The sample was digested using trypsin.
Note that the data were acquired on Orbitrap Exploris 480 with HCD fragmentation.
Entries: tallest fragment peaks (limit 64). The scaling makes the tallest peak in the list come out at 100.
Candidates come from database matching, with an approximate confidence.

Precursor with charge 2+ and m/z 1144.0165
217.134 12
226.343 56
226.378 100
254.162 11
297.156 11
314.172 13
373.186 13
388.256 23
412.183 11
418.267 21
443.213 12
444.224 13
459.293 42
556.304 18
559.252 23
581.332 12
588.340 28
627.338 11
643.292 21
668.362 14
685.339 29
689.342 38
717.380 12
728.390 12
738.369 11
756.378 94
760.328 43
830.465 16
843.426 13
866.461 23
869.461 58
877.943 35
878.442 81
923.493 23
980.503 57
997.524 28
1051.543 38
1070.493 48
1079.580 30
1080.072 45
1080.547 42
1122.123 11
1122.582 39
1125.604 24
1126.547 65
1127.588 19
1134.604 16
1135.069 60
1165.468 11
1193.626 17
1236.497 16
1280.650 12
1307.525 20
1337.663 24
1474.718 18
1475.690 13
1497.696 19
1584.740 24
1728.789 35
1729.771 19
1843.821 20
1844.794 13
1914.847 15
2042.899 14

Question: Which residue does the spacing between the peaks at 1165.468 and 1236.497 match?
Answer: Observed 71.029, residue mass 71.037, matched to alanine (A).

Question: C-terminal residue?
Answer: Residue: lysine (K).

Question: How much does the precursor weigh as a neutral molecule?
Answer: It comes to 2286.018 Da, via (m/z − 1.00728) × 2.

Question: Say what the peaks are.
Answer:
m/z 217.134: a2+
m/z 297.156: PGAA internal
m/z 373.186: b4+
m/z 412.183: PGAAN[Deamidated] internal
m/z 418.267: y4+
m/z 444.224: b5+
m/z 559.252: b6+
m/z 581.332: y5+
m/z 668.362: y6+
m/z 866.461: y8+
m/z 923.493: y9+
m/z 980.503: y10+
m/z 1051.543: y11+
m/z 1070.493: y24++
m/z 1122.582: y12+
m/z 1165.468: b13+
m/z 1193.626: y13+
m/z 1236.497: b14+
m/z 1280.650: y14+
m/z 1307.525: b15+
m/z 1337.663: y15+
m/z 1497.696: y16+
m/z 1584.740: y17+
m/z 1728.789: y19+
m/z 1843.821: y20+
m/z 1914.847: y21+
m/z 2042.899: y23+

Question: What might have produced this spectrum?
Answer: FPGAAN[Deamidated]GSSC[Carbamidomethyl]GSAAAGGPTSYGTLK (confidence 99%)

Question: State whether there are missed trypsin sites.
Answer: Zero.